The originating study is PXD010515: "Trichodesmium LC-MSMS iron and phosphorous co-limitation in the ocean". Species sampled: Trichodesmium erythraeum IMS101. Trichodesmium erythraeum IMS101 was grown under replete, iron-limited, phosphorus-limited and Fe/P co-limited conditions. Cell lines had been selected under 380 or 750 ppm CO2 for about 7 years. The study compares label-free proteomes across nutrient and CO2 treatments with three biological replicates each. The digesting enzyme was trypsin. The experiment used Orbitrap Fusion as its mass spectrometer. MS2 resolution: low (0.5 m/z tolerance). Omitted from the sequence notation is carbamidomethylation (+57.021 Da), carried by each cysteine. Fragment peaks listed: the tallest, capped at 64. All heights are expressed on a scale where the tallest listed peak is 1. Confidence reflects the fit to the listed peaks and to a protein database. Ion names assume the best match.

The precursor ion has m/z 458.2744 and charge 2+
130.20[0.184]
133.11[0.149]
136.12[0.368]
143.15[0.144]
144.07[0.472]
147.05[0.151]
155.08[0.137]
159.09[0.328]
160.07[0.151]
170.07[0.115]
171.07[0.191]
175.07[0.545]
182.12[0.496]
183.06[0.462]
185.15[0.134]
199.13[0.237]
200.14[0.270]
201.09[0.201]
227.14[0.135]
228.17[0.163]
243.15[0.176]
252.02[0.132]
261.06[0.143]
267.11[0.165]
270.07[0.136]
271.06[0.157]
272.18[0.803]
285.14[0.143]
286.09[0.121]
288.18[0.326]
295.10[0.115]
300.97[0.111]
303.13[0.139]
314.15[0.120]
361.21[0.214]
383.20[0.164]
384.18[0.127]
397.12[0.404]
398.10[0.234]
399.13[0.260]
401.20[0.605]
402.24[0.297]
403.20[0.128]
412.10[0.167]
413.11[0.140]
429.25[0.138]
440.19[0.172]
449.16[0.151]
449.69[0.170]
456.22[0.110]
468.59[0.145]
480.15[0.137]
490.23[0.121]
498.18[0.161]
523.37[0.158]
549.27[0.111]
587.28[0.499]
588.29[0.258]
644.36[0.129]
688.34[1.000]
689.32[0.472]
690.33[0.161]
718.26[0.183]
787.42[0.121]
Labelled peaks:
m/z 175.07: y1
m/z 288.18: y2
m/z 401.20: y3
m/z 587.28: y4
m/z 688.34: y5
m/z 787.42: y6
m/z 228.17: b2
m/z 383.20: y3-H2O
m/z 498.18: b4-NH3
m/z 200.14: a2
m/z 449.16: precursor-H2O²⁺
m/z 159.09: imm W
m/z 588.29: y4 13C
m/z 689.32: y5 13C
ID: QVTWLIR, probability 0.99
Modifications: none
Molecular formula: C43H70N12O10
Theoretical neutral mass: 914.5338 Da
Bonds covered: 6 of 6
Organism: Trichodesmium erythraeum
Precursor neutral mass: 914.534 Da
Stretches of unproven order: none